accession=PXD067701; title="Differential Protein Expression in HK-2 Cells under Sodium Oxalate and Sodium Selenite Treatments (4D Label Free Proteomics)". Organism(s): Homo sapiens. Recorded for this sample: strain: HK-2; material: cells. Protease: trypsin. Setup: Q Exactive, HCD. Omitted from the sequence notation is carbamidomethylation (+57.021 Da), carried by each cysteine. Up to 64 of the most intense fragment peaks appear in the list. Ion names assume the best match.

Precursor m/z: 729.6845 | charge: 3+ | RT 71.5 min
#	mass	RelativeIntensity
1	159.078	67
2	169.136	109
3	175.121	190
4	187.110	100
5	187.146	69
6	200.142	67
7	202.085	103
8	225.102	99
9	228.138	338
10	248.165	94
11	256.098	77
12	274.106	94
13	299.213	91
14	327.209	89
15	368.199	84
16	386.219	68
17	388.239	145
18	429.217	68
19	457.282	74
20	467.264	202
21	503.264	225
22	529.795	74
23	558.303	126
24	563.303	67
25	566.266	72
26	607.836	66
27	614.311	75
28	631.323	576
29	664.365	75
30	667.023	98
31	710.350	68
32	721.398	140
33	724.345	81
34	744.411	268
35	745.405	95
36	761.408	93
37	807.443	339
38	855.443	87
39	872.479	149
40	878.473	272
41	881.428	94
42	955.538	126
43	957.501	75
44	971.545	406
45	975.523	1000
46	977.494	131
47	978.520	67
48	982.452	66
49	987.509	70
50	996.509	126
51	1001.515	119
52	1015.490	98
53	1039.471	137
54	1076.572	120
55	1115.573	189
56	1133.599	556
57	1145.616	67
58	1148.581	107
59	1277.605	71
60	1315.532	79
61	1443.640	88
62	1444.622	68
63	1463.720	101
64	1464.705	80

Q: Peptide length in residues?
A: Number of residues: 18.

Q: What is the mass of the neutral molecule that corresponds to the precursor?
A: Using (m/z − 1.00728) × 3, the mass is 2186.032 Da.

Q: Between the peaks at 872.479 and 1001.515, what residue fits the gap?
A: The spacing comes out at 129.036. That corresponds to glutamate (E), residue mass 129.043.

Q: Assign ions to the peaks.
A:
159.078 → b2
175.121 → y1
256.098 → b3-H2O
274.106 → b3
388.239 → y3
503.264 → y4
631.323 → y5
744.411 → y6
855.443 → y7-NH3
872.479 → y7
1001.515 → y8
1039.471 → b9
1148.581 → y9
1443.640 → b12
1463.720 → y11

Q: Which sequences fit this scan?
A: GTDVDVHWEFEQIQDNVR [firm, 99%]
Another precursor seems to contribute: GGLVGTPAPFSIDTK (2+), giving b3 228.138, y2 248.165, b4 327.209, y8 878.473, y9 975.523, y10 1076.572, y11 1133.599